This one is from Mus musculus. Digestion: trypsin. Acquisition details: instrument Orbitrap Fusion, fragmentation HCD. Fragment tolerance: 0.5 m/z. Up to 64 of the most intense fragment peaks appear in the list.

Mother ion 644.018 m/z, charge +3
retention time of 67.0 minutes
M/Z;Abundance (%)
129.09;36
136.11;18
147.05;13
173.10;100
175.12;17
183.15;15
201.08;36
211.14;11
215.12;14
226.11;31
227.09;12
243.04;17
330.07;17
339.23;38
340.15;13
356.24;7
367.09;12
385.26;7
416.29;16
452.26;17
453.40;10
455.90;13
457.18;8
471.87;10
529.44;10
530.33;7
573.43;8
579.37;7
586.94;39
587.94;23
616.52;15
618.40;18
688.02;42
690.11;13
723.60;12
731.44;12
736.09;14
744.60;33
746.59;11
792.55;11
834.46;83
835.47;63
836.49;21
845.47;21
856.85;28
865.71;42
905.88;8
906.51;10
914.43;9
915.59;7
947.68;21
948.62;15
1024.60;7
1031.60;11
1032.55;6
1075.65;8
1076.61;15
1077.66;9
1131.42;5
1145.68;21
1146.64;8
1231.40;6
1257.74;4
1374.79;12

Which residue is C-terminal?
R = arginine.

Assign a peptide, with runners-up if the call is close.
TVELLTQNWNLSDKLR
Confidence in the match: 99%

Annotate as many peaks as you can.
y1 +R (175.12); y3 +KL (416.29); y5 +SD (618.40); y6 +L (731.44); y7 +N (845.47); y8 +W (1031.60); y9 +N (1145.68); y9(2+) (573.43); y11 +TQ (1374.79); y11(2+) (688.02); y12(2+) +L (744.60); y14(2+) +EL (865.71); b2 +TV (201.08); b3 +E (330.07); b2-H2O (183.15); a2 (173.10); y8 13C (1032.55); y9 13C (1146.64)